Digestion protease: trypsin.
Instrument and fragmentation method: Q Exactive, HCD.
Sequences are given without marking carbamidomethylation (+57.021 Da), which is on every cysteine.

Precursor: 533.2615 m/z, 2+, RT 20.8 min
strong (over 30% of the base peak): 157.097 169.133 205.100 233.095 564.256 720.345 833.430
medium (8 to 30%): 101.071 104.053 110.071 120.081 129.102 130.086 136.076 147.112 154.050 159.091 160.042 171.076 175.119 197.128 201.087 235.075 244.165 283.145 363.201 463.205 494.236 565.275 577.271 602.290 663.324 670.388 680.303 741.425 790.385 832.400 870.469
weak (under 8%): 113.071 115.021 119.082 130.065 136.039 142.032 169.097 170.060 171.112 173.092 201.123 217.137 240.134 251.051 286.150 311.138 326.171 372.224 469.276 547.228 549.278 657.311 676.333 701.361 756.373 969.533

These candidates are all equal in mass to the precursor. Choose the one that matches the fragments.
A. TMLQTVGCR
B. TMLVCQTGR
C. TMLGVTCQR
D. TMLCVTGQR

(C)
Matching b and y ions: 4 for A, 5 for B, 7 for C and 4 for D.

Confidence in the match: 99%
Interpreted peaks: 175.119 -> y1, 463.205 -> y3, 564.256 -> y4, 663.324 -> y5, 720.345 -> y6, 833.430 -> y7, 233.095 -> b2, 286.150 -> y2-NH3, 547.228 -> y4-NH3, 205.100 -> a2, 101.071 -> immonium Q, 104.053 -> immonium M